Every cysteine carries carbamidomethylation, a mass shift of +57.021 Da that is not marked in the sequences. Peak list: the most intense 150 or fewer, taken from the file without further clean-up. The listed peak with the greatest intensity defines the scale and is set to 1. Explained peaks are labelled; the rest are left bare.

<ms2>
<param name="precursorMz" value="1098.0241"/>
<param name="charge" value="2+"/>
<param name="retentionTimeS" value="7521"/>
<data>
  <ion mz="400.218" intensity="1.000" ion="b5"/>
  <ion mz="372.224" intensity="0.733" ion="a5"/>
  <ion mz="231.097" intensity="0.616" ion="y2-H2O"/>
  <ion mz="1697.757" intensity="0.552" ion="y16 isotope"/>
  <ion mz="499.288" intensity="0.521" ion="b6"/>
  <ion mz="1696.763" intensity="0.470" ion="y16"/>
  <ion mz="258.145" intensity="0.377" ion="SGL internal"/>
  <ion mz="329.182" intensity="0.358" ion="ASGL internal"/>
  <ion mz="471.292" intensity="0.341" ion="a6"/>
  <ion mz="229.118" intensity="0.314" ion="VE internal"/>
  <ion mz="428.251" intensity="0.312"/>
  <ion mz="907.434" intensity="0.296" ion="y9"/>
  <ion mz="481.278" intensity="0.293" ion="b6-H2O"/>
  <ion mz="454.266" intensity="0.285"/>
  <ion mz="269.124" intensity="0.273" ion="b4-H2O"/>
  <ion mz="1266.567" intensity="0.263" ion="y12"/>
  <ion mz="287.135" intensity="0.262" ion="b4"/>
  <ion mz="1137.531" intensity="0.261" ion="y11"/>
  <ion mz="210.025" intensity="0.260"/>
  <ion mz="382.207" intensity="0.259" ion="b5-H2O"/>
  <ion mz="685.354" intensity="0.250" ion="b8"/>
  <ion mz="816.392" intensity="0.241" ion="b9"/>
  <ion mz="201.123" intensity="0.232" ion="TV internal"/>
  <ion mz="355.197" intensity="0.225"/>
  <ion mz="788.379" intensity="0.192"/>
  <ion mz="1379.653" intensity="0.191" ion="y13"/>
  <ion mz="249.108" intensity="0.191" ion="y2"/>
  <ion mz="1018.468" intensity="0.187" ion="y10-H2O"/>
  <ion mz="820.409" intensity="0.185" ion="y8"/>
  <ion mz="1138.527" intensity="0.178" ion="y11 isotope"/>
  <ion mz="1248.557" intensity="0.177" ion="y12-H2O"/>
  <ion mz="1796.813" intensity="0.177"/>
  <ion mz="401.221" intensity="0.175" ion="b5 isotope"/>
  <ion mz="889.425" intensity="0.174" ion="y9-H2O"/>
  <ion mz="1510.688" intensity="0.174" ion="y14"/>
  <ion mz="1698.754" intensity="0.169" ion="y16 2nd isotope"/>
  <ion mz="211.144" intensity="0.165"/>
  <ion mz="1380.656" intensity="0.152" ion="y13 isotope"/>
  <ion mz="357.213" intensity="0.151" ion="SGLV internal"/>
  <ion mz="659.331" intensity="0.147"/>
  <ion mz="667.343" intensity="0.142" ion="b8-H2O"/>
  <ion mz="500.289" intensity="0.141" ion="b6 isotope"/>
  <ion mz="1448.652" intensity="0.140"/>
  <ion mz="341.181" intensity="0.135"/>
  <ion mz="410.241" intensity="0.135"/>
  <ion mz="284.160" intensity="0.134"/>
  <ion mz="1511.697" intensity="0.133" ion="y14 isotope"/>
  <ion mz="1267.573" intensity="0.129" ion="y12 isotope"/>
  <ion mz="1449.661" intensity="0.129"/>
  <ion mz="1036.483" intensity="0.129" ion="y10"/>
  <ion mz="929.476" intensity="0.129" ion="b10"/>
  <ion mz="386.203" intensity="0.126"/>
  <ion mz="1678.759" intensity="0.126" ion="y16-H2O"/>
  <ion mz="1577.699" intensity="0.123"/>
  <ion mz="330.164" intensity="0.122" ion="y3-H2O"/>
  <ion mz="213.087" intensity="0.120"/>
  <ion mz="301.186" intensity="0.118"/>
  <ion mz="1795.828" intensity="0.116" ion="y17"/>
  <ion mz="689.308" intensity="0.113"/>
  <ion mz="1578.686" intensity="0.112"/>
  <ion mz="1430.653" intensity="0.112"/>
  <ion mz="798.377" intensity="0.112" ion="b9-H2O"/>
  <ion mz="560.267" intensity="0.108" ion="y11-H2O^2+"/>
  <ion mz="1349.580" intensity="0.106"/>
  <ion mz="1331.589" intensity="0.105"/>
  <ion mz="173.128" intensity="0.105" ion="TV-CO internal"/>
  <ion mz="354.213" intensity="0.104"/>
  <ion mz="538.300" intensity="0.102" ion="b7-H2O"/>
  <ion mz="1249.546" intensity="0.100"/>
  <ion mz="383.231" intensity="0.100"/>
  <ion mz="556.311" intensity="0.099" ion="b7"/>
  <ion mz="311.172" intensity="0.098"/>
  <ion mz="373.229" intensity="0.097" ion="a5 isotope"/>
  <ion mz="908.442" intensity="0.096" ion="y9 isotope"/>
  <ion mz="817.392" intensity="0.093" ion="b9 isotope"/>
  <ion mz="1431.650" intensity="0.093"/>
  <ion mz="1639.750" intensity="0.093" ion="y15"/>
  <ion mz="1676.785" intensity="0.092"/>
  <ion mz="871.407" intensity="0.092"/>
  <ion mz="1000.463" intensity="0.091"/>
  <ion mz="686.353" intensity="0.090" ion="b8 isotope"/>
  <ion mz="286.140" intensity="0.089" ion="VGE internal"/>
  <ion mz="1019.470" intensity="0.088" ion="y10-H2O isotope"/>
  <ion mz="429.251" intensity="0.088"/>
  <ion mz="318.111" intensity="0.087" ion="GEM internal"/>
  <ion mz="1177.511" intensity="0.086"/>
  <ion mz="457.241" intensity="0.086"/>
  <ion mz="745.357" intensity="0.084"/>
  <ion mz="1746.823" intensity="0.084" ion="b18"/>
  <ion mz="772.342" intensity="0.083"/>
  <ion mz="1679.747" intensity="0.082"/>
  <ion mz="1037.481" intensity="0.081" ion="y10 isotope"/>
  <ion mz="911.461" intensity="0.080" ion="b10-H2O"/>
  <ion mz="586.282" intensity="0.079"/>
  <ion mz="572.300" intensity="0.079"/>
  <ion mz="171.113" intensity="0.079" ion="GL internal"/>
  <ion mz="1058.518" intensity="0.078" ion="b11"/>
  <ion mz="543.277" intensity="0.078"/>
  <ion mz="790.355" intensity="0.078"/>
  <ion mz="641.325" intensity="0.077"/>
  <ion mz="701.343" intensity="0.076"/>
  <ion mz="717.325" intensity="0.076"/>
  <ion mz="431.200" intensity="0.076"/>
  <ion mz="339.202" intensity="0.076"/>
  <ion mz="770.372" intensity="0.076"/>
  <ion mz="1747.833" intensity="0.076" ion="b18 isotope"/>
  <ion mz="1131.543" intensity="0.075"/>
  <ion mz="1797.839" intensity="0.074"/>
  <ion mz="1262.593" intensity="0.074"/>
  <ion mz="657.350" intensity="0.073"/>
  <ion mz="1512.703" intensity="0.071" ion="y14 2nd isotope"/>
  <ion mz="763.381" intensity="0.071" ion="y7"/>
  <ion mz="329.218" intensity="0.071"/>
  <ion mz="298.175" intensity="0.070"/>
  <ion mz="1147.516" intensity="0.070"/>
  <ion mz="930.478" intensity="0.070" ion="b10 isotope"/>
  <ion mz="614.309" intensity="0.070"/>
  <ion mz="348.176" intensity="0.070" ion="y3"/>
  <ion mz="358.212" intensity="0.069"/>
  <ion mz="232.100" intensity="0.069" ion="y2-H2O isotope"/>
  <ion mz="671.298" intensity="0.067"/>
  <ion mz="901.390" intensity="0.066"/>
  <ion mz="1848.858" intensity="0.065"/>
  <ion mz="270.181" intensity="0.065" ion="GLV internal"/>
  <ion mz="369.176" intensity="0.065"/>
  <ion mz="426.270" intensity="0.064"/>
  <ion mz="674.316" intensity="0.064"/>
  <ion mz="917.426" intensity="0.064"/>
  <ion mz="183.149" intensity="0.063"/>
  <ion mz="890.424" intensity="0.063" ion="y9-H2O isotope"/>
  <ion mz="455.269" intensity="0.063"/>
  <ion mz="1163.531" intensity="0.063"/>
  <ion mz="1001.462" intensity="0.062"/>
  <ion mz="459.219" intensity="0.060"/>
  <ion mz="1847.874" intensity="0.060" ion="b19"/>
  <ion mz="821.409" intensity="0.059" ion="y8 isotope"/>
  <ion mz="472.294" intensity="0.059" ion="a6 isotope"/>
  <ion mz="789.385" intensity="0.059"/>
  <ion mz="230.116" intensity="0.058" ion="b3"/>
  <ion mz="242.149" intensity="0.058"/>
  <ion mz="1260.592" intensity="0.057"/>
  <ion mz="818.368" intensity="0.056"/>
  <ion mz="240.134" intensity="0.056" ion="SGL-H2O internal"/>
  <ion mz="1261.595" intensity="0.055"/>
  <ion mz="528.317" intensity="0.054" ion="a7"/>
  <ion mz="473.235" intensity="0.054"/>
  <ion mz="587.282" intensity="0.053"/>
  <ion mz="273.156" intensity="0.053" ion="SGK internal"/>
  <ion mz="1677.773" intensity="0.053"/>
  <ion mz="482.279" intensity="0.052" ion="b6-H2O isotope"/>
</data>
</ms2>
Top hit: AASGLVGEMLETESGKDATVET 99%
PTMs: none; Molecular formula: C90H151N23O38S; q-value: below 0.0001; Protein: Major vault protein (LtaPh_3618500, A0A640KVT9); Position in protein: 868-889; Species: Leishmania tarentolae; Observed mass: 2194.034 Da

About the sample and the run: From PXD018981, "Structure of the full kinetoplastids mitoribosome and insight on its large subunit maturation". The study's record names Leishmania tarentolae and Trypanosoma cruzi cruzi. The proteins underwent trypsin digestion. The measurements used Q Exactive as the mass spectrometer and HCD for fragmentation.